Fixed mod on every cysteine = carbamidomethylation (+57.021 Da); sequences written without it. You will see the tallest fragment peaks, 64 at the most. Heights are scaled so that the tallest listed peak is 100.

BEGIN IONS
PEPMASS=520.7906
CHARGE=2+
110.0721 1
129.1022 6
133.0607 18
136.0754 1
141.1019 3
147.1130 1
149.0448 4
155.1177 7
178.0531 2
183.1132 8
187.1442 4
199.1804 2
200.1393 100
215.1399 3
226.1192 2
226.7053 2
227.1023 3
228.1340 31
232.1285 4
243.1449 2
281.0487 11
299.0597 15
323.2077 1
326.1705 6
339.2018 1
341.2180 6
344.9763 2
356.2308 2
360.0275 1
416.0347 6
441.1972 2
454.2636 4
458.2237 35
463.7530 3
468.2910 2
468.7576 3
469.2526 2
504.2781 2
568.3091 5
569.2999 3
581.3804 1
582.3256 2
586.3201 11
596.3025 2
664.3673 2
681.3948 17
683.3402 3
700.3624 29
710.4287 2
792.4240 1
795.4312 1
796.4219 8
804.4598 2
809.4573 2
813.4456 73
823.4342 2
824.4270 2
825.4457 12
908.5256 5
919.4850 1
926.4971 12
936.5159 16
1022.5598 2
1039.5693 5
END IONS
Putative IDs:
1) NILNKPEVN: 0.99
Error: +0.4 ppm
Explained intensity: 67%
Bonds covered: 6 of 8
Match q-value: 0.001
From protein: Kinesin-like protein KIF11 (KIF11, P52732)
Protein's organism: Homo sapiens
Neutral mass: 1039.567 Da
Cleavage: one end was not made by the enzyme
Annotated peaks: 133.0607 [y1]; 200.1393 [a2]; 227.1023 [internal PE]; 228.1340 [b2]; 232.1285 [y2]; 243.1449 [internal NK]; 323.2077 [b3-H2O]; 326.1705 [internal PEV]; 341.2180 [b3]; 356.2308 [internal LNK]; 441.1972 [y4-NH3]; 454.2636 [internal KPEV]; 458.2237 [y4]; 568.3091 [y5-H2O]; 586.3201 [y5]; 683.3402 [y6-NH3]; 700.3624 [y6]; 792.4240 [b7-NH3]; 795.4312 [y7-H2O]; 796.4219 [y7-NH3]; 809.4573 [b7]; 813.4456 [y7]; 908.5256 [b8]

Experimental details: The sample was taken from Homo sapiens. Experimental condition: material: cell lysate immunoprecipitate; genotype: USP20-Flag overexpression; treatment: control IgG pull-down. The digesting enzyme was trypsin. Run on Orbitrap Exploris 480. Fragment m/z values are singly charged equivalents where a charge could be assigned, and as recorded otherwise.